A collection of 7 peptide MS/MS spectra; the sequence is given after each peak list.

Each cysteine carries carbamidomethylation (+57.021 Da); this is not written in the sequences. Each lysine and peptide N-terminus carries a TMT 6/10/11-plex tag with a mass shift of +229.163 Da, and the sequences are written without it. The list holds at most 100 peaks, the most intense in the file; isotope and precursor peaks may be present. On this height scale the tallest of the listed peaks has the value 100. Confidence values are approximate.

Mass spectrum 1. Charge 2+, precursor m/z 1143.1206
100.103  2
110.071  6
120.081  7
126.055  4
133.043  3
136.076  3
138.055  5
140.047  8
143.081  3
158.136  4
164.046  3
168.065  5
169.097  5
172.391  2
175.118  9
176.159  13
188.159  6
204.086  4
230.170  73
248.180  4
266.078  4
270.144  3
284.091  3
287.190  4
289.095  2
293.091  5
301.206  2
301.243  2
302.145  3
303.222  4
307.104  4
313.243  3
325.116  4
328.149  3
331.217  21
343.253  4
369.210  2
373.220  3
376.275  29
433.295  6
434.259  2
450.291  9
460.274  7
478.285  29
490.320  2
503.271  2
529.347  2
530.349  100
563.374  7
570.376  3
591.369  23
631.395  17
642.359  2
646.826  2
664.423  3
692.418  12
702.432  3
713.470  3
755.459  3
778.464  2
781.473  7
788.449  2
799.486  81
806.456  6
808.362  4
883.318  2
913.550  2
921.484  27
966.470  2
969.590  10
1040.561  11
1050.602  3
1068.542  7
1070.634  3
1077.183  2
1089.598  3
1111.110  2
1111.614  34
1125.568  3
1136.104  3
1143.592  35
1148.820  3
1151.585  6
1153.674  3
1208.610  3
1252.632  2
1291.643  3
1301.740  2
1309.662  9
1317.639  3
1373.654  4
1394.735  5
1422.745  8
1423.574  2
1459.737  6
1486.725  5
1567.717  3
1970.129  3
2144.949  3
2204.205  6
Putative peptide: TFITNDFM(ox)TGIPATPGK (0.99)
Marked peaks:
120.081	F immonium
169.097	PA internal
230.170	whole tag
270.144	PAT internal
303.222	a1
331.217	b1
369.210	TGIP internal
376.275	y1
433.295	y2
450.291	a2
460.274	b2-H2O
478.285	b2
530.349	y3
563.374	a3
591.369	b3
631.395	y4
664.423	a4
692.418	b4
702.432	y5
778.464	a5
781.473	y6-H2O
788.449	b5-H2O
799.486	y6
806.456	b5
921.484	b6
969.590	y8
1040.561	a7
1068.542	b7
1070.634	y9
1111.110	precursor-CH4SO^2
1151.585	b8-CH4SO
1153.674	y10-CH4SO
1252.632	b9-CH4SO
1309.662	b10-CH4SO
1373.654	b10
1422.745	b11-CH4SO
1486.725	b11

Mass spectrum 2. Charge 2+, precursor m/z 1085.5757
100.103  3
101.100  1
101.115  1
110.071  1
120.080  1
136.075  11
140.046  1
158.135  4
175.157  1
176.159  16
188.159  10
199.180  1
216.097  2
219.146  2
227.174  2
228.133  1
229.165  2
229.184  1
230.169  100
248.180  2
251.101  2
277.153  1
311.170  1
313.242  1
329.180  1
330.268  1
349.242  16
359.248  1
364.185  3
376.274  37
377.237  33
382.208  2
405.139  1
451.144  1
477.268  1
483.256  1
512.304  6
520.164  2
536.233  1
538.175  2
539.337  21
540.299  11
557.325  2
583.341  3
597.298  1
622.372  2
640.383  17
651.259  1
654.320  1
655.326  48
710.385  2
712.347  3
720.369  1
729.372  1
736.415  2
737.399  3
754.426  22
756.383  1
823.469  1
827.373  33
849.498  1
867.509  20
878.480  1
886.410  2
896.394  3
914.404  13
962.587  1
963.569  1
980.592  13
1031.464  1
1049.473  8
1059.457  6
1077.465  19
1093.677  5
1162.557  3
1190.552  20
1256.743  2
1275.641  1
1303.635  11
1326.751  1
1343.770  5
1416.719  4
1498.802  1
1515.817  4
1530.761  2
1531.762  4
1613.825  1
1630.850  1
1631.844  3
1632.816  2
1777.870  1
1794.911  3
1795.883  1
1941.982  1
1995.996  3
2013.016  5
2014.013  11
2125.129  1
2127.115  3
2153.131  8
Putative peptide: FYDGDSYIILNTYK (0.99)
Marked peaks:
120.080	F immonium
136.075	Y immonium
199.180	II-CO internal
216.097	NT internal
227.174	II internal
228.133	LN internal
230.169	whole tag
251.101	SY internal
277.153	YI internal
311.170	LNT-H2O internal
329.180	LNT internal
349.242	a1
359.248	y1-NH3
364.185	SYI internal
376.274	y1
377.237	b1
451.144	YDGD internal
477.268	SYII internal
512.304	a2
539.337	y2
540.299	b2
622.372	y3-H2O
640.383	y3
655.326	b3
712.347	b4
736.415	y4-H2O
737.399	y4-NH3
754.426	y4
827.373	b5
849.498	y5-H2O
867.509	y5
886.410	a6
896.394	b6-H2O
914.404	b6
962.587	y6-H2O
963.569	y6-NH3
980.592	y6
1049.473	a7
1059.457	b7-H2O
1077.465	b7
1093.677	y7
1162.557	a8
1190.552	b8
1256.743	y8
1275.641	a9
1303.635	b9
1326.751	y9-NH3
1343.770	y9
1416.719	b10
1498.802	y11-NH3
1515.817	y11
1530.761	b11
1630.850	y12

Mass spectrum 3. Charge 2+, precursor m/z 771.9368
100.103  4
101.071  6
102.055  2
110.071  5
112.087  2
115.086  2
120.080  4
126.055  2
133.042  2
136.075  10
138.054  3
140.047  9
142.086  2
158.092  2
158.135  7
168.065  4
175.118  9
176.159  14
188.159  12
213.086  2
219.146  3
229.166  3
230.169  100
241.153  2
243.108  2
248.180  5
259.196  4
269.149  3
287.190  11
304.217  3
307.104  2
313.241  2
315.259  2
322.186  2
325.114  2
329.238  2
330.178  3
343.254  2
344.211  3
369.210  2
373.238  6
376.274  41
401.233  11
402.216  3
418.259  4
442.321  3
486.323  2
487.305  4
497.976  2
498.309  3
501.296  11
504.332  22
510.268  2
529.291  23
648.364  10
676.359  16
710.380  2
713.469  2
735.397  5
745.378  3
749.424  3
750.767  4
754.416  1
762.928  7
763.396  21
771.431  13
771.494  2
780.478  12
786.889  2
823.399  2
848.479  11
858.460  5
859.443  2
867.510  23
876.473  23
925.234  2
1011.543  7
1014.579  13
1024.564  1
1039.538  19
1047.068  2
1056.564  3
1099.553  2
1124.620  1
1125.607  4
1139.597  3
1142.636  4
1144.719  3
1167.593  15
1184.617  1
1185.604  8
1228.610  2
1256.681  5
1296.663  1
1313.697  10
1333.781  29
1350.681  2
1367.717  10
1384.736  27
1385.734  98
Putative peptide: GNQFSLYQK (0.99)
Marked peaks:
101.071	Q immonium
120.080	F immonium
136.075	Y immonium
230.169	whole tag
259.196	a1
287.190	b1
373.238	a2
376.274	y1
401.233	b2
486.323	y2-H2O
487.305	y2-NH3
501.296	a3
504.332	y2
529.291	b3
648.364	a4
676.359	b4
735.397	a5
745.378	b5-H2O
762.928	precursor-H2O^2
763.396	b5
780.478	y4
848.479	a6
858.460	b6-H2O
859.443	b6-NH3
867.510	y5
876.473	b6
1011.543	a7
1014.579	y6
1039.538	b7
1124.620	y7-H2O
1125.607	y7-NH3
1139.597	a8
1142.636	y7
1167.593	b8
1256.681	y8

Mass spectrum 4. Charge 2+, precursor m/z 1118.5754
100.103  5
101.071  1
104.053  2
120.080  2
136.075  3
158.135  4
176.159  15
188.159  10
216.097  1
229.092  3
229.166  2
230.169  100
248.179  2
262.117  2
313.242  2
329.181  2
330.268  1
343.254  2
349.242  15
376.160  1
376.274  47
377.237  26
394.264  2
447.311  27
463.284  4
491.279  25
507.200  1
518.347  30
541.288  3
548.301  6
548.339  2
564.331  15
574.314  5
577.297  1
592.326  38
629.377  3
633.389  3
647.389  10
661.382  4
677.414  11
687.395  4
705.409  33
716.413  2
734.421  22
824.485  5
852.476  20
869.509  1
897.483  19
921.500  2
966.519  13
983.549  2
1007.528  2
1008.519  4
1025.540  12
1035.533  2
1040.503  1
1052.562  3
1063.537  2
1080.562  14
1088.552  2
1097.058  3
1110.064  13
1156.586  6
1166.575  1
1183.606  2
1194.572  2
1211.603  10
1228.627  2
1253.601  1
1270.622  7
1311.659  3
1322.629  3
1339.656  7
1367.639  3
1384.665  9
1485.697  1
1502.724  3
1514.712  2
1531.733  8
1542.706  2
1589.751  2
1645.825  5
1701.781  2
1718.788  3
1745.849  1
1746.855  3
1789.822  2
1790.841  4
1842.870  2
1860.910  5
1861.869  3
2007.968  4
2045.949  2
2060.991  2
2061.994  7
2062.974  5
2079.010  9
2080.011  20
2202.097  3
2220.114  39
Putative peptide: FNTLFNNMQYSEAAK (0.99)
Marked peaks:
101.071	Q immonium
104.053	M immonium
120.080	F immonium
136.075	Y immonium
216.097	NT internal
229.092	NN internal
230.169	whole tag
262.117	FN internal
329.181	NTL internal
349.242	a1
376.160	FNN internal
376.274	y1
377.237	b1
447.311	y2
463.284	a2
491.279	b2
507.200	FNNM internal
518.347	y3
564.331	a3
574.314	b3-H2O
592.326	b3
629.377	y4-H2O
647.389	y4
677.414	a4
687.395	b4-H2O
705.409	b4
716.413	y5-H2O
734.421	y5
824.485	a5
852.476	b5
897.483	y6
966.519	b6
1007.528	y7-H2O
1008.519	y7-NH3
1025.540	y7
1052.562	a7
1063.537	b7-NH3
1080.562	b7
1110.064	precursor-NH3^2
1156.586	y8
1183.606	a8
1194.572	b8-NH3
1211.603	b8
1253.601	y9-NH3
1270.622	y9
1311.659	a9
1322.629	b9-NH3
1339.656	b9
1367.639	y10-NH3
1384.665	y10
1485.697	b10-NH3
1502.724	b10
1514.712	y11-NH3
1531.733	y11
1589.751	b11
1701.781	b12-NH3
1718.788	b12
1745.849	y13
1789.822	b13
1842.870	b14-H2O

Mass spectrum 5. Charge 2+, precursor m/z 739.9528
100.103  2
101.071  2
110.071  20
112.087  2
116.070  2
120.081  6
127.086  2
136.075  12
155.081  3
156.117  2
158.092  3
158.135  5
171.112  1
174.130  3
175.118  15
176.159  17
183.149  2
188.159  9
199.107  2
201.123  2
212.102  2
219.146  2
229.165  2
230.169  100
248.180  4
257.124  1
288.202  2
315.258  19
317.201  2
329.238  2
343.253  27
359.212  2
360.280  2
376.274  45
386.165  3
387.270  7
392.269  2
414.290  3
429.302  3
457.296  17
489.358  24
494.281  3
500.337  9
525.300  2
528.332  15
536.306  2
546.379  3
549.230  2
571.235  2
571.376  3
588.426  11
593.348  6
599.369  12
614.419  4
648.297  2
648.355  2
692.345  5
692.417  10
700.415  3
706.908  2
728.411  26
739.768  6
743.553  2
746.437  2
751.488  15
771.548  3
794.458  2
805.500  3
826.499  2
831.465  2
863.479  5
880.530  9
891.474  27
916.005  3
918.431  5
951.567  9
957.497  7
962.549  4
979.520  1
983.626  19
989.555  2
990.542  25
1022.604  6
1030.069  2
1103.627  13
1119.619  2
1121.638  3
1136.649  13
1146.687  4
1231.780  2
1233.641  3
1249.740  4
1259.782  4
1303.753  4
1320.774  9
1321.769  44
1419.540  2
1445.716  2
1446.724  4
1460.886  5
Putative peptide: LNAAEYVIK (0.99)
Marked peaks:
136.075	Y immonium
230.169	whole tag
257.124	NAA internal
315.258	a1
343.253	b1
376.274	y1
386.165	NAAE internal
429.302	a2
457.296	b2
489.358	y2
500.337	a3
528.332	b3
571.376	a4
588.426	y3
599.369	b4
700.415	a5
728.411	b5
751.488	y4
863.479	a6
880.530	y5
891.474	b6
951.567	y6
962.549	a7
990.542	b7
1022.604	y7
1103.627	b8
1119.619	y8-NH3
1136.649	y8

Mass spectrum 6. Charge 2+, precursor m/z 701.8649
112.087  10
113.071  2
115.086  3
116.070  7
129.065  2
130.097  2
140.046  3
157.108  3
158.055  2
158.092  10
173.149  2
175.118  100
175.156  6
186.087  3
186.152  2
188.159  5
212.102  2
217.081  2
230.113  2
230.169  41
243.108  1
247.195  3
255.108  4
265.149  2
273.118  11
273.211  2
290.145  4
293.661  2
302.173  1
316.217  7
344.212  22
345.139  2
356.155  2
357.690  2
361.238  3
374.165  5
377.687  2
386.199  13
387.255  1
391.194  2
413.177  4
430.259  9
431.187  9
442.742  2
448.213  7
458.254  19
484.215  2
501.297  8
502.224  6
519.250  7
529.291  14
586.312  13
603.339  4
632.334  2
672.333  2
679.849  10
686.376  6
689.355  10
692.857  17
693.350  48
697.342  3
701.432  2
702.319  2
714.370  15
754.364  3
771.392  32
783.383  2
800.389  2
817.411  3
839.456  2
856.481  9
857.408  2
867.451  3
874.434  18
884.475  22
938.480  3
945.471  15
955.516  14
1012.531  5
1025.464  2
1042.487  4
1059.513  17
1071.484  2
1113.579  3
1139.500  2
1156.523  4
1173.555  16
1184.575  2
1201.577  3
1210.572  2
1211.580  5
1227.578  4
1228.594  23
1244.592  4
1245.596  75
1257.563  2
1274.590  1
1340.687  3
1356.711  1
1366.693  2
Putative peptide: NNAGQGLAGTDR (0.99)
Marked peaks:
112.087	R-NH3 immonium
129.065	AG internal
157.108	y1-H2O
158.092	y1-NH3
175.118	y1
186.087	NA internal
212.102	AGT-H2O internal
217.081	TD internal
230.113	AGT internal
230.169	whole tag
243.108	NAG internal
273.118	y2-NH3
290.145	y2
316.217	a1
344.212	b1
345.139	AGTD internal
374.165	y3-NH3
391.194	y3
430.259	a2
431.187	y4-NH3
448.213	y4
458.254	b2
501.297	a3
502.224	y5-NH3
519.250	y5
529.291	b3
586.312	b4
632.334	y6
672.333	y7-NH3
686.376	a5
689.355	y7
692.857	precursor-H2O^2
693.350	precursor-NH3^2
697.342	b5-NH3
714.370	b5
754.364	b6-NH3
771.392	b6
800.389	y8-NH3
817.411	y8
856.481	a7
857.408	y9-NH3
867.451	b7-NH3
874.434	y9
884.475	b7
938.480	b8-NH3
945.471	y10
955.516	b8
1012.531	b9
1042.487	y11-NH3
1059.513	y11
1113.579	b10
1211.580	b11-NH3

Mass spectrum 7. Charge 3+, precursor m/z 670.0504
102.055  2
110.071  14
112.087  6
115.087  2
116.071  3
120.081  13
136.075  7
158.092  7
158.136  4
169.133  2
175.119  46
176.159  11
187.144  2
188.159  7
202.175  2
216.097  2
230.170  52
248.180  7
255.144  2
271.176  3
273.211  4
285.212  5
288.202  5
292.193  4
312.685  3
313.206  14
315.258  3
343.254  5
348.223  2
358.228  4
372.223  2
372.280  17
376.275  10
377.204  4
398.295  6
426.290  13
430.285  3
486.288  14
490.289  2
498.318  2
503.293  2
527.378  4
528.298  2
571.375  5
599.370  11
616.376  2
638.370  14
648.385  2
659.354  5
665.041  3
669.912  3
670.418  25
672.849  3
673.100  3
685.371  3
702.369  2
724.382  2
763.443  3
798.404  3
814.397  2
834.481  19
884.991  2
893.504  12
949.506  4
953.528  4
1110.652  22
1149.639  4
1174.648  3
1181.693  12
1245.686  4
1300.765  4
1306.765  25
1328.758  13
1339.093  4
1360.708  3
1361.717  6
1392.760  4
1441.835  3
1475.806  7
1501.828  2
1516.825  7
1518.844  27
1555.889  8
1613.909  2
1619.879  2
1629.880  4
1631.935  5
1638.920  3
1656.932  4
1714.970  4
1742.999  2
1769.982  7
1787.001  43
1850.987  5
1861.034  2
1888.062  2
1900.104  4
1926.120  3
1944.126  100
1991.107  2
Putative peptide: M(ox)IPDKDAFINTLR (0.99)
Marked peaks:
112.087	R-NH3 immonium
120.081	F immonium
158.092	y1-NH3
175.119	y1
230.170	whole tag
271.176	y2-NH3
288.202	y2
372.223	y3-NH3
377.204	b1
426.290	b2-CH4SO
490.289	b2
503.293	y4
616.376	y5
638.370	b4-CH4SO
659.354	DKDA internal
685.371	PDKD internal
702.369	b4
763.443	y6
834.481	y7
949.506	y8
1110.652	b6-CH4SO
1174.648	b6
1181.693	b7-CH4SO
1245.686	b7
1306.765	y9
1328.758	b8-CH4SO
1392.760	b8
1441.835	b9-CH4SO
1501.828	y11-NH3
1518.844	y11
1555.889	b10-CH4SO
1613.909	y12-H2O
1619.879	b10
1631.935	y12
1656.932	b11-CH4SO

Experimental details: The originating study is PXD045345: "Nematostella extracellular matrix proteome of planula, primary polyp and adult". The sample material stems from Nematostella vectensis. The digestion used trypsin. Instrument = Q Exactive.